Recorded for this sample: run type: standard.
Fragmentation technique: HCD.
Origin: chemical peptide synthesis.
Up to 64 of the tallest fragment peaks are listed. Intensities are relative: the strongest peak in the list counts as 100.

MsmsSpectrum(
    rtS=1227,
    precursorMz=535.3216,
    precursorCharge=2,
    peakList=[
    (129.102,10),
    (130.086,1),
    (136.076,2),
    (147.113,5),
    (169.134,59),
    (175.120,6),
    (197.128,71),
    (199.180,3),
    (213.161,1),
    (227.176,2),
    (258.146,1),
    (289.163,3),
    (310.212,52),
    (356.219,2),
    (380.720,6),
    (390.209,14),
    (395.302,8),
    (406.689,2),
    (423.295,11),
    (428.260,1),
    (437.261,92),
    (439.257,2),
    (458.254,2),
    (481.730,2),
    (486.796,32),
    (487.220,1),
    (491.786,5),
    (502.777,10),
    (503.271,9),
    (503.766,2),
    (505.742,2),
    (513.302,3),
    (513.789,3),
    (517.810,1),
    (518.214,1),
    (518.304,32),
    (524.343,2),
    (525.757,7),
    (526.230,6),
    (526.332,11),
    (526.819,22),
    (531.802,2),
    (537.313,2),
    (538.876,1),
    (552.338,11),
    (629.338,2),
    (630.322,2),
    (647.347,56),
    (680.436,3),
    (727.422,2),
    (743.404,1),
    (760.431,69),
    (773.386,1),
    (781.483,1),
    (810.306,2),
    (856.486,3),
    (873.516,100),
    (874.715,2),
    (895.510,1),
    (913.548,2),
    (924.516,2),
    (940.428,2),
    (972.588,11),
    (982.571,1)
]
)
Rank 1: PVLLEKTNR
Est. probability: 99%
Competing matches: none close
Modified residues: none
Formula: C47H84N14O14
Theoretical neutral mass: 1068.6291 Da
Precursor mass error: -0.5 ppm
Matched intensity: 84%
Order taken from the database: none
Labelled peaks: 169.134 -> a2 | 175.120 -> y1 | 197.128 -> b2 | 199.180 -> internal LL-28 | 213.161 -> internal VL | 227.176 -> internal LL | 258.146 -> internal EK | 289.163 -> y2 | 310.212 -> b3 | 356.219 -> internal LLE | 380.720 -> y6^2 | 390.209 -> y3 | 395.302 -> a4 | 423.295 -> b4 | 428.260 -> y7-18^2 | 437.261 -> y7^2 | 439.257 -> b8-18^2 | 486.796 -> y8^2 | 518.304 -> y4 | 524.343 -> a5 | 552.338 -> b5 | 629.338 -> y5-18 | 630.322 -> y5-17 | 647.347 -> y5 | 680.436 -> b6 | 743.404 -> y6-17 | 760.431 -> y6 | 781.483 -> b7 | 856.486 -> y7-17 | 873.516 -> y7 | 972.588 -> y8